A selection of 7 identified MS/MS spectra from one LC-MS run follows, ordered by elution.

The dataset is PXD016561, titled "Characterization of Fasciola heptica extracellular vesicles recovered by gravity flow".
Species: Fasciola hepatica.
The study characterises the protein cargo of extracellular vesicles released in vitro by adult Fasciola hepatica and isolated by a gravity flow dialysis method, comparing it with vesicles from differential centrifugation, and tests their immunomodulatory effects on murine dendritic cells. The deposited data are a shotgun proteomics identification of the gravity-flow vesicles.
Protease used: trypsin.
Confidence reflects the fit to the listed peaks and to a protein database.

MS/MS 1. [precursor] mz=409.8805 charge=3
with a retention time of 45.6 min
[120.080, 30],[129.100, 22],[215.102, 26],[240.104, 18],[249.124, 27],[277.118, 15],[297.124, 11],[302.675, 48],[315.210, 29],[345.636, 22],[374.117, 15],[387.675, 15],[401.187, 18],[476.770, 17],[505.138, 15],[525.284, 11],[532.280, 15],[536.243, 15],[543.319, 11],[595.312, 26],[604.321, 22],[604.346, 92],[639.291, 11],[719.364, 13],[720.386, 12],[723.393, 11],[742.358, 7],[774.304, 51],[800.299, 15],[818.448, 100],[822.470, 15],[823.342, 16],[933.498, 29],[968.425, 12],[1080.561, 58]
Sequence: FEEVKGDYLK (0.99)
Matched intensity: 28%
Fragment ions:
[120.080, 30] immonium F,[129.100, 22] y(1)-H2O,[215.102, 26] ?,[240.104, 18] ?,[249.124, 27] a(2),[277.118, 15] b(2),[297.124, 11] ?,[302.675, 48] ?,[315.210, 29] ?,[345.636, 22] ?,[374.117, 15] ?,[387.675, 15] ?,[401.187, 18] ?,[476.770, 17] ?,[505.138, 15] ?,[525.284, 11] ?,[532.280, 15] ?,[536.243, 15] ?,[543.319, 11] ?,[595.312, 26] y(5),[604.321, 22] ?,[604.346, 92] ?,[639.291, 11] ?,[719.364, 13] ?,[720.386, 12] ?,[723.393, 11] y(6),[742.358, 7] ?,[774.304, 51] ?,[800.299, 15] ?,[818.448, 100] ?,[822.470, 15] y(7),[823.342, 16] ?,[933.498, 29] y(8)-H2O,[968.425, 12] b(8),[1080.561, 58] y(9)

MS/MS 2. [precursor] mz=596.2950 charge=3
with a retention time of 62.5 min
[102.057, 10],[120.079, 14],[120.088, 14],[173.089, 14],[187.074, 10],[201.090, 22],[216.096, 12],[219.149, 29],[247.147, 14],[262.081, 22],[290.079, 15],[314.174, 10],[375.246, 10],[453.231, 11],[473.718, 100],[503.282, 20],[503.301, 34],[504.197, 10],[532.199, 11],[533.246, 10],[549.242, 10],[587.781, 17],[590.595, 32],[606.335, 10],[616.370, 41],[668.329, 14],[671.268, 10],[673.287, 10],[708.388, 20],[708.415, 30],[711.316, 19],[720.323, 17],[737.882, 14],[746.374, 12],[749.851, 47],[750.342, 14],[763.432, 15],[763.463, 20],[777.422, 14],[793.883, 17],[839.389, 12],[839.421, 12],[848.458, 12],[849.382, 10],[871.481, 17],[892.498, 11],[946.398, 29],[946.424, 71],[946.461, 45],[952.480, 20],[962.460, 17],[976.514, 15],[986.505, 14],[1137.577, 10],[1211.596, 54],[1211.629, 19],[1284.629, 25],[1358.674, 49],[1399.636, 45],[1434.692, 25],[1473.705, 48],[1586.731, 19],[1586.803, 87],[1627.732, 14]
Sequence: AELDFPQDYPNRPPK (0.95)
Matched intensity: 21%
Fragment ions:
[102.057, 10] ?,[120.079, 14] immonium F,[120.088, 14] ?,[173.089, 14] ?,[187.074, 10] ?,[201.090, 22] b(2),[216.096, 12] ?,[219.149, 29] ?,[247.147, 14] ?,[262.081, 22] ?,[290.079, 15] ?,[314.174, 10] b(3),[375.246, 10] ?,[453.231, 11] ?,[473.718, 100] ?,[503.282, 20] ?,[503.301, 34] ?,[504.197, 10] ?,[532.199, 11] ?,[533.246, 10] ?,[549.242, 10] ?,[587.781, 17] ?,[590.595, 32] ?,[606.335, 10] ?,[616.370, 41] ?,[668.329, 14] ?,[671.268, 10] ?,[673.287, 10] ?,[708.388, 20] ?,[708.415, 30] y(6),[711.316, 19] ?,[720.323, 17] ?,[737.882, 14] ?,[746.374, 12] ?,[749.851, 47] ?,[750.342, 14] ?,[763.432, 15] ?,[763.463, 20] ?,[777.422, 14] ?,[793.883, 17] ?,[839.389, 12] ?,[839.421, 12] ?,[848.458, 12] ?,[849.382, 10] ?,[871.481, 17] y(7),[892.498, 11] ?,[946.398, 29] ?,[946.424, 71] ?,[946.461, 45] ?,[952.480, 20] ?,[962.460, 17] ?,[976.514, 15] ?,[986.505, 14] y(8),[1137.577, 10] ?,[1211.596, 54] ?,[1211.629, 19] y(10),[1284.629, 25] ?,[1358.674, 49] y(11),[1399.636, 45] ?,[1434.692, 25] ?,[1473.705, 48] y(12),[1586.731, 19] ?,[1586.803, 87] y(13),[1627.732, 14] ?

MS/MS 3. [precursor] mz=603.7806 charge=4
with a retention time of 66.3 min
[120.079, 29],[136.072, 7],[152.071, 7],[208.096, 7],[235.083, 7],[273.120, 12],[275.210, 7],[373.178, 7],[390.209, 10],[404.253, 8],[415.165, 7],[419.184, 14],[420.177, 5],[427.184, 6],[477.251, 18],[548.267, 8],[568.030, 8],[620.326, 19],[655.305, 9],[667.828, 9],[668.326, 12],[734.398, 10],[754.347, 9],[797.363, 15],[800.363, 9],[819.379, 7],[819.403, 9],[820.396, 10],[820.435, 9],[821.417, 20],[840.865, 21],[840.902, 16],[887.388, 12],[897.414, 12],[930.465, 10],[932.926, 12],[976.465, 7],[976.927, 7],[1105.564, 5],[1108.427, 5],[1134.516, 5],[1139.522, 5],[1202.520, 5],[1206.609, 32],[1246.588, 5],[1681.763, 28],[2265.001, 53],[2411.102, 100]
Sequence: FGYNHLSSGDLLRDEC(cam)ASGSAR (0.90)
Matched intensity: 30%
Fragment ions:
[120.079, 29] immonium F,[136.072, 7] ?,[152.071, 7] ?,[208.096, 7] ?,[235.083, 7] ?,[273.120, 12] ?,[275.210, 7] ?,[373.178, 7] y(4)-NH3,[390.209, 10] y(4),[404.253, 8] ?,[415.165, 7] ?,[419.184, 14] y(8) 2+,[420.177, 5] ?,[427.184, 6] ?,[477.251, 18] y(5),[548.267, 8] ?,[568.030, 8] ?,[620.326, 19] ?,[655.305, 9] ?,[667.828, 9] y(12) 2+,[668.326, 12] y(12) 2+ 13C,[734.398, 10] ?,[754.347, 9] ?,[797.363, 15] y(15) 2+,[800.363, 9] ?,[819.379, 7] b(7),[819.403, 9] ?,[820.396, 10] ?,[820.435, 9] ?,[821.417, 20] ?,[840.865, 21] ?,[840.902, 16] ?,[887.388, 12] ?,[897.414, 12] y(17) 2+,[930.465, 10] ?,[932.926, 12] b(16) 2+,[976.465, 7] ?,[976.927, 7] ?,[1105.564, 5] ?,[1108.427, 5] ?,[1134.516, 5] ?,[1139.522, 5] ?,[1202.520, 5] ?,[1206.609, 32] ?,[1246.588, 5] ?,[1681.763, 28] ?,[2265.001, 53] y(21),[2411.102, 100] ?

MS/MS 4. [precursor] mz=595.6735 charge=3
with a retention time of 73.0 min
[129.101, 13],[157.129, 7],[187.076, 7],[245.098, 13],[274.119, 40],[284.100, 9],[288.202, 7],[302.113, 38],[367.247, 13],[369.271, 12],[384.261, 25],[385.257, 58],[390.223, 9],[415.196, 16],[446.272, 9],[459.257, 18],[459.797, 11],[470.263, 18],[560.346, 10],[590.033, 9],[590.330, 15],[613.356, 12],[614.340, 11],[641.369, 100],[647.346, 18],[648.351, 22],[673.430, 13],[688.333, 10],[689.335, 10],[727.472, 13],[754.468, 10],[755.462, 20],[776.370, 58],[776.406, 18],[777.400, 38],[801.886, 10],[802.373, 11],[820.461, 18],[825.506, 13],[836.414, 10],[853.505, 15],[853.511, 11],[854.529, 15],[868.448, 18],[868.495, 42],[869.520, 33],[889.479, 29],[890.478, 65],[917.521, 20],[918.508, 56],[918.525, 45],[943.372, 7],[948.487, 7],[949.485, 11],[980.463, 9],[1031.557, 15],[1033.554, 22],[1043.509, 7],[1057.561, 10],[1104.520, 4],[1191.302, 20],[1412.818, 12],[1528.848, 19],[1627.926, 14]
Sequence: RLVGTNINPM(ox)IAVSVGK (0.90)
Matched intensity: 20%
Fragment ions:
[129.101, 13] ?,[157.129, 7] ?,[187.076, 7] ?,[245.098, 13] ?,[274.119, 40] ?,[284.100, 9] ?,[288.202, 7] ?,[302.113, 38] ?,[367.247, 13] ?,[369.271, 12] ?,[384.261, 25] ?,[385.257, 58] ?,[390.223, 9] ?,[415.196, 16] ?,[446.272, 9] ?,[459.257, 18] y(9) 2+,[459.797, 11] ?,[470.263, 18] ?,[560.346, 10] y(6),[590.033, 9] ?,[590.330, 15] ?,[613.356, 12] ?,[614.340, 11] ?,[641.369, 100] b(6),[647.346, 18] ?,[648.351, 22] ?,[673.430, 13] y(7),[688.333, 10] ?,[689.335, 10] ?,[727.472, 13] ?,[754.468, 10] b(7),[755.462, 20] ?,[776.370, 58] ?,[776.406, 18] ?,[777.400, 38] ?,[801.886, 10] ?,[802.373, 11] ?,[820.461, 18] y(8),[825.506, 13] ?,[836.414, 10] ?,[853.505, 15] ?,[853.511, 11] y(9)-CH4SO,[854.529, 15] ?,[868.448, 18] ?,[868.495, 42] b(8),[869.520, 33] ?,[889.479, 29] ?,[890.478, 65] ?,[917.521, 20] y(9),[918.508, 56] ?,[918.525, 45] ?,[943.372, 7] ?,[948.487, 7] ?,[949.485, 11] ?,[980.463, 9] ?,[1031.557, 15] y(10),[1033.554, 22] ?,[1043.509, 7] ?,[1057.561, 10] ?,[1104.520, 4] ?,[1191.302, 20] ?,[1412.818, 12] ?,[1528.848, 19] ?,[1627.926, 14] ?

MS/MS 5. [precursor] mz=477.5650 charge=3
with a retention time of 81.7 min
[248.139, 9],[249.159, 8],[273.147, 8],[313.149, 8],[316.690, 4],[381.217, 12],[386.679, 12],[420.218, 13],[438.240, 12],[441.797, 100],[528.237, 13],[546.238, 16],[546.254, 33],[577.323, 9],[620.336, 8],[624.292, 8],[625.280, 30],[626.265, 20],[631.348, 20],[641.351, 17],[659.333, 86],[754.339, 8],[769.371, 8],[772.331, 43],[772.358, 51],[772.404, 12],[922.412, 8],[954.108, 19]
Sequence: GSKADSLFDEFSK (0.90)
Matched intensity: 42%
Fragment ions:
[248.139, 9] ?,[249.159, 8] ?,[273.147, 8] ?,[313.149, 8] y(5) 2+,[316.690, 4] ?,[381.217, 12] y(3),[386.679, 12] y(6) 2+,[420.218, 13] ?,[438.240, 12] ?,[441.797, 100] ?,[528.237, 13] b(6)-H2O,[546.238, 16] ?,[546.254, 33] b(6),[577.323, 9] ?,[620.336, 8] ?,[624.292, 8] ?,[625.280, 30] y(5),[626.265, 20] ?,[631.348, 20] ?,[641.351, 17] ?,[659.333, 86] b(7),[754.339, 8] y(6)-H2O,[769.371, 8] ?,[772.331, 43] ?,[772.358, 51] y(6),[772.404, 12] ?,[922.412, 8] ?,[954.108, 19] ?

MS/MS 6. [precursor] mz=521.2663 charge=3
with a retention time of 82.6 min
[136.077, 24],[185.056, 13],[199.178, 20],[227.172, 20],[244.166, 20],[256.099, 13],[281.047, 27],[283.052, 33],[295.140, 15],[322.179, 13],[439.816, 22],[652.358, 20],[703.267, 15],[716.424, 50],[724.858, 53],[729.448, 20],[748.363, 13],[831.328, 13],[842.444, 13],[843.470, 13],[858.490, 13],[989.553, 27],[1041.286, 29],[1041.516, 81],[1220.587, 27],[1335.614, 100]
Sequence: IIDC(cam)AFTVHFNPK (0.90)
Matched intensity: 36%
Fragment ions:
[136.077, 24] ?,[185.056, 13] ?,[199.178, 20] a(2),[227.172, 20] b(2),[244.166, 20] y(2),[256.099, 13] ?,[281.047, 27] ?,[283.052, 33] ?,[295.140, 15] ?,[322.179, 13] ?,[439.816, 22] ?,[652.358, 20] ?,[703.267, 15] ?,[716.424, 50] ?,[724.858, 53] y(12) 2+,[729.448, 20] ?,[748.363, 13] ?,[831.328, 13] ?,[842.444, 13] y(7),[843.470, 13] ?,[858.490, 13] ?,[989.553, 27] ?,[1041.286, 29] ?,[1041.516, 81] ?,[1220.587, 27] y(10),[1335.614, 100] y(11)

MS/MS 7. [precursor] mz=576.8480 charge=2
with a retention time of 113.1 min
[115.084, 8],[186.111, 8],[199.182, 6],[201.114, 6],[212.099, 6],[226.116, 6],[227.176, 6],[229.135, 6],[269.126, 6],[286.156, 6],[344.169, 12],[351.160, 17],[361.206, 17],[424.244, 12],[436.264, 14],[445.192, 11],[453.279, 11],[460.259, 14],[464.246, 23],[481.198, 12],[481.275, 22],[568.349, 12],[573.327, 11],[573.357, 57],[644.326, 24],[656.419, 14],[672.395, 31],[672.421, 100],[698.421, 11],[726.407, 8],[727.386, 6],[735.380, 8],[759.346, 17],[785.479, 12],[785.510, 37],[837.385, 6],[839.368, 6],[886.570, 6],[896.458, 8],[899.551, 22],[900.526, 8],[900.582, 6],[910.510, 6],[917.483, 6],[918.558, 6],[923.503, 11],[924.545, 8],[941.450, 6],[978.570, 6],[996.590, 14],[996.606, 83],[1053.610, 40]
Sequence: VGPNIVLVWR (0.99)
Matched intensity: 54%
Fragment ions:
[115.084, 8] ?,[186.111, 8] ?,[199.182, 6] ?,[201.114, 6] ?,[212.099, 6] ?,[226.116, 6] ?,[227.176, 6] ?,[229.135, 6] ?,[269.126, 6] int GPN,[286.156, 6] int VW,[344.169, 12] y(2)-NH3,[351.160, 17] b(4)-NH3,[361.206, 17] ?,[424.244, 12] ?,[436.264, 14] ?,[445.192, 11] ?,[453.279, 11] ?,[460.259, 14] y(3),[464.246, 23] b(5)-NH3,[481.198, 12] ?,[481.275, 22] b(5),[568.349, 12] ?,[573.327, 11] ?,[573.357, 57] y(4),[644.326, 24] ?,[656.419, 14] ?,[672.395, 31] ?,[672.421, 100] y(5),[698.421, 11] ?,[726.407, 8] ?,[727.386, 6] ?,[735.380, 8] ?,[759.346, 17] ?,[785.479, 12] ?,[785.510, 37] y(6),[837.385, 6] ?,[839.368, 6] ?,[886.570, 6] ?,[896.458, 8] ?,[899.551, 22] y(7),[900.526, 8] ?,[900.582, 6] ?,[910.510, 6] ?,[917.483, 6] ?,[918.558, 6] ?,[923.503, 11] ?,[924.545, 8] ?,[941.450, 6] ?,[978.570, 6] b(9),[996.590, 14] ?,[996.606, 83] y(8),[1053.610, 40] y(9)